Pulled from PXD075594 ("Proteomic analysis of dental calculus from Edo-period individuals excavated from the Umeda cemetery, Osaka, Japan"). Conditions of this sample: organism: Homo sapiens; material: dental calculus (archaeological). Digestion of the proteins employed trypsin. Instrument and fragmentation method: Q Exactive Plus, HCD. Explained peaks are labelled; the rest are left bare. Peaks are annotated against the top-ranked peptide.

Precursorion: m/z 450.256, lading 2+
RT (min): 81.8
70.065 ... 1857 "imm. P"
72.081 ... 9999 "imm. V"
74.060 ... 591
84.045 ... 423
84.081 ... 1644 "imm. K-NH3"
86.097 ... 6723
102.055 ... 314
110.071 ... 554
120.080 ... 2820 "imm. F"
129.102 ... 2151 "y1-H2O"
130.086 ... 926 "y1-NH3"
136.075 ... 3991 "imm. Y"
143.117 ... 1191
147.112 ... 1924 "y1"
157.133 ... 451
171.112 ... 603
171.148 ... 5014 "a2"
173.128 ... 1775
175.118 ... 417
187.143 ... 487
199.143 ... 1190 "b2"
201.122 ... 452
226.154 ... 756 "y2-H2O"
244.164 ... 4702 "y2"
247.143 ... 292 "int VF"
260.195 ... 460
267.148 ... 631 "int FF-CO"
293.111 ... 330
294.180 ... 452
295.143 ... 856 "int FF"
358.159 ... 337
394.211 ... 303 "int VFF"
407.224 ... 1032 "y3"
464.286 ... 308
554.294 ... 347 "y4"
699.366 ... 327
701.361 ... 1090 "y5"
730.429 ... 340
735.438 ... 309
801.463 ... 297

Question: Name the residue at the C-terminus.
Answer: K (lysine).

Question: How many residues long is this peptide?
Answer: Peptide length = 7 residues.

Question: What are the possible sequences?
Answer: VVFFYPK (firm)

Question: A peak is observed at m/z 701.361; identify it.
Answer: For m/z 701.361, the assignment is y5: the last 5 residues (FFYPK), charge 1+.